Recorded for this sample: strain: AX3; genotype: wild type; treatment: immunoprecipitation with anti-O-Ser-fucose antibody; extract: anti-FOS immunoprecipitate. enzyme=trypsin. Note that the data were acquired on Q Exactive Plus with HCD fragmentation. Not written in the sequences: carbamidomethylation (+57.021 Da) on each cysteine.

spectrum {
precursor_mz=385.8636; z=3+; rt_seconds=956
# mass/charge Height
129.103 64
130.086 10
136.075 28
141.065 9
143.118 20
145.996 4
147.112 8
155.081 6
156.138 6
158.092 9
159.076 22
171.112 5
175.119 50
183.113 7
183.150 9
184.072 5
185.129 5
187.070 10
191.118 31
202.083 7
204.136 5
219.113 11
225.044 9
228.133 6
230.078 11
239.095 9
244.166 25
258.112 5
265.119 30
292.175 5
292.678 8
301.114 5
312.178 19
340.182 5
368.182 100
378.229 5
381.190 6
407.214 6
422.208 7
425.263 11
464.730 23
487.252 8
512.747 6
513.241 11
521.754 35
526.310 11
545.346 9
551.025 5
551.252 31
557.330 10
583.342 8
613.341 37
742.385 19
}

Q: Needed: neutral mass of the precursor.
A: The m/z less the proton mass (1.00728), all multiplied by 3, is 1154.569 Da.

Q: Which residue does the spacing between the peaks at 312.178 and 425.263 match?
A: That is a gap of 113.085, so it matches leucine or isoleucine (L/I) (residue mass 113.084).

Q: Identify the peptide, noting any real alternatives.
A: INDAESTIHR, almost certain

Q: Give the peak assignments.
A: y1 at 175.119 | y2 at 312.178 | y3 at 425.263 | y4 at 526.310 | y5 at 613.341 | y6 at 742.385 | y7^2 at 407.214 | y8^2 at 464.730 | y9^2 at 521.754 | b2 at 228.133 | y1-NH3 at 158.092 | y9-H2O^2 at 512.747 | y9-NH3^2 at 513.241 | int NDA at 301.114

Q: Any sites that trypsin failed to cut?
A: No, none.

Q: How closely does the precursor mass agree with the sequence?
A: We calculate m/z 385.8633, so the error is +0.8 ppm.